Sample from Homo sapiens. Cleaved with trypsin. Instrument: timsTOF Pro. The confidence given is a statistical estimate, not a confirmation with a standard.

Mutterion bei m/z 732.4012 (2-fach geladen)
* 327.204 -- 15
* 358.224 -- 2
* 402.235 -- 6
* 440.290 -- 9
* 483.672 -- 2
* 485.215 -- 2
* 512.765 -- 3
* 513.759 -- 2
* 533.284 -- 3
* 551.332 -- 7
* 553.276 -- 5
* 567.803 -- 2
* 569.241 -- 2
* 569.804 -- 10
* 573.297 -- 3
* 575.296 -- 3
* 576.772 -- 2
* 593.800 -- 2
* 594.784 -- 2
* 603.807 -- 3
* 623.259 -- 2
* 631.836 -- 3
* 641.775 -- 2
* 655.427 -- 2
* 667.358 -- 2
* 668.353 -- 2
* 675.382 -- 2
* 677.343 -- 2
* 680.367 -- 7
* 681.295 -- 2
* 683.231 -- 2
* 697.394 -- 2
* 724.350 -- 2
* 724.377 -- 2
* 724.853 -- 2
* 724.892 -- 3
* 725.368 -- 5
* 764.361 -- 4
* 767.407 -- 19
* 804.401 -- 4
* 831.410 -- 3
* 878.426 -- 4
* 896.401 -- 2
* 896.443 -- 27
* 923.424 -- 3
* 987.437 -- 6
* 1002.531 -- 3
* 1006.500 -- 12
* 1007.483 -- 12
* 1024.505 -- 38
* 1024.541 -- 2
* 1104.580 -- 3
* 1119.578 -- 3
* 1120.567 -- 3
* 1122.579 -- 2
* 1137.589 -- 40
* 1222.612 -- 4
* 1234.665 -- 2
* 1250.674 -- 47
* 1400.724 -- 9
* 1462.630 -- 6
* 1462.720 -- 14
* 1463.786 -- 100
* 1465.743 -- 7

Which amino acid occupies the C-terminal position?
Lysine, symbol K.

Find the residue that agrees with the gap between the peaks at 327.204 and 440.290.
The spacing comes out at 113.086. That corresponds to leucine or isoleucine (L/I), residue mass 113.084.

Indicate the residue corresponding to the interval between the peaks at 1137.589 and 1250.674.
A gap of 113.085 fits leucine or isoleucine (L/I), residue mass 113.084.

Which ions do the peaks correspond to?
| m/z | ion |
|---|---|
| 551.332 | y4 |
| 680.367 | y5 |
| 767.407 | y6 |
| 896.443 | y7 |
| 1024.505 | y8 |
| 512.765 | y8 2+ |
| 1137.589 | y9 |
| 1250.674 | y10 |
| 675.382 | y11 2+ |
| 327.204 | b3 |
| 440.290 | b4 |
| 697.394 | b6 |
| 878.426 | y7-H2O |
| 1006.500 | y8-H2O |
| 1007.483 | y8-NH3 |
| 1119.578 | y9-H2O |
| 1120.567 | y9-NH3 |
| 1463.786 | prec |

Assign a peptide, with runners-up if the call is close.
{"NVLIQESETFRK": "99%"}

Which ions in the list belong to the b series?
b3, b4 and b6.

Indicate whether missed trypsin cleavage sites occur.
Yes; the enzyme missed 1, after R11.

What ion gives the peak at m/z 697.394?
The ion observed at m/z 697.394 is b6. It represents the first 6 residues (NVLIQE), charge 1+.